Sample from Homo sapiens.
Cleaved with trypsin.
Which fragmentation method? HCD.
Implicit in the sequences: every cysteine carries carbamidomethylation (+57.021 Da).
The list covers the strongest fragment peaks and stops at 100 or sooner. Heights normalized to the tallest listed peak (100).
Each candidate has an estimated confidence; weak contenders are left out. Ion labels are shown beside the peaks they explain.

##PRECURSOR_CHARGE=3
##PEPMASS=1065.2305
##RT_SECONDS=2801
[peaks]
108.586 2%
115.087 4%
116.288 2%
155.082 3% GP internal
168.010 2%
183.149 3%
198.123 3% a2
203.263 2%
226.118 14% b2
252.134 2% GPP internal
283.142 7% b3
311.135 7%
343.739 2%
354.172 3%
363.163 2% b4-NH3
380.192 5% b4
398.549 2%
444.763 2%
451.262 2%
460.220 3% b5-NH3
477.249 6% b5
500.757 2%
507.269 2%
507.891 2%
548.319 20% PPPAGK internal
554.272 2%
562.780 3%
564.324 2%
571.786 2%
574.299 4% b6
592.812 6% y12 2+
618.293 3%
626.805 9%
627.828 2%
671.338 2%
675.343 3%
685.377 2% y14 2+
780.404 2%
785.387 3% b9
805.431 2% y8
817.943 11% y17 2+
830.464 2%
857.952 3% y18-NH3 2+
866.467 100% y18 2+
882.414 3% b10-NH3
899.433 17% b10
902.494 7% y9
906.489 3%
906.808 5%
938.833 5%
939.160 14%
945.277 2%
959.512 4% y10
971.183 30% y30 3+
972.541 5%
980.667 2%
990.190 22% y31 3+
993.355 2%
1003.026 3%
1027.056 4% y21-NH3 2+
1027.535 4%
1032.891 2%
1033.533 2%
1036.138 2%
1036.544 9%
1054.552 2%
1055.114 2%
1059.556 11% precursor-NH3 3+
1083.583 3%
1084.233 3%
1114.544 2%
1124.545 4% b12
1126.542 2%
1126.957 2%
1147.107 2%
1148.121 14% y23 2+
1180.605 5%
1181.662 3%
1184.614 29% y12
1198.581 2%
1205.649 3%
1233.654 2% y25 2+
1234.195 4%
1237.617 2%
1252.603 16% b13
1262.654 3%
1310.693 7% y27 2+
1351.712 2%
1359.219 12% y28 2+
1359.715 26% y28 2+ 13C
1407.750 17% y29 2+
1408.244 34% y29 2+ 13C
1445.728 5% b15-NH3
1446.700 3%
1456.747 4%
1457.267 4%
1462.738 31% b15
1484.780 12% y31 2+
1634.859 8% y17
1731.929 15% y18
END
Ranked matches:
1. PQGPPPPGGNPQQPLPPPAGKPQGPPPPPQGGR (99%)
PTMs: none; Chemical formula: C144H221N43O40; Monoisotopic mass: 3192.6581 Da; Mass error: +3.6 ppm; Explained intensity: 75%; Protein's organism: Homo sapiens; Neutral mass: 3192.670 Da